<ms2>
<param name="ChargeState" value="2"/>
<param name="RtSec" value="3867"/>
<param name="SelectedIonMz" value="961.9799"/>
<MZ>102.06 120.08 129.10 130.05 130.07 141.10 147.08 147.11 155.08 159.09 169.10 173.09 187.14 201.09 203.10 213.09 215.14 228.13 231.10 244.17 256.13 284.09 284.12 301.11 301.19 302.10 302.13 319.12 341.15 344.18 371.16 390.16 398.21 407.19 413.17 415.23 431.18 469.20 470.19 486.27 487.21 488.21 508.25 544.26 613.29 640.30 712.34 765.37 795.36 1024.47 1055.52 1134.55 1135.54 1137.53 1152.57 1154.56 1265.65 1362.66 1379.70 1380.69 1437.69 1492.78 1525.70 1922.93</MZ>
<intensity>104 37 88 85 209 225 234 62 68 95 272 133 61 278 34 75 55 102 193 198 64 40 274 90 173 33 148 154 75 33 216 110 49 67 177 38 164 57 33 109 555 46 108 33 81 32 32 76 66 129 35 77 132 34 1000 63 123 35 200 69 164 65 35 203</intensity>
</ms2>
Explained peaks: y1 at 147.11, y2 at 244.17, y3 at 301.19, y4 at 415.23, y5 at 486.27, y8 at 795.36, y10 at 1055.52, y11 at 1152.57, y12 at 1265.65, y13 at 1379.70, y14 at 1492.78, b2 at 201.09, b3 at 302.13, b4 at 431.18, b5 at 544.26, b13 at 1437.69, y1-H2O at 129.10, y4-NH3 at 398.21, y11-H2O at 1134.55, y11-NH3 at 1135.54, y13-NH3 at 1362.66, b3-H2O at 284.12, b4-H2O at 413.17, b6-H2O at 640.30, a2 at 173.09, int(GP) at 155.08, int(IT-CO) at 187.14, int(ET-CO) at 203.10, int(ET-H2O) at 213.09, int(IT) at 215.14, int(IN) at 228.13, int(ET) at 231.10, int(TEI) at 344.18, imm. E at 102.06, imm. F at 120.08
Sequence: AETEINLPFITADANGPK with a sodium ion in place of a proton (+21.982 Da); the site is not settled (highly likely)

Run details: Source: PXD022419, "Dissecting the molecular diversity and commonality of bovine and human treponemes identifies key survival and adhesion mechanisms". Sample details: material: cell pellet. Protease: trypsin. Acquisition instrument: Q Exactive.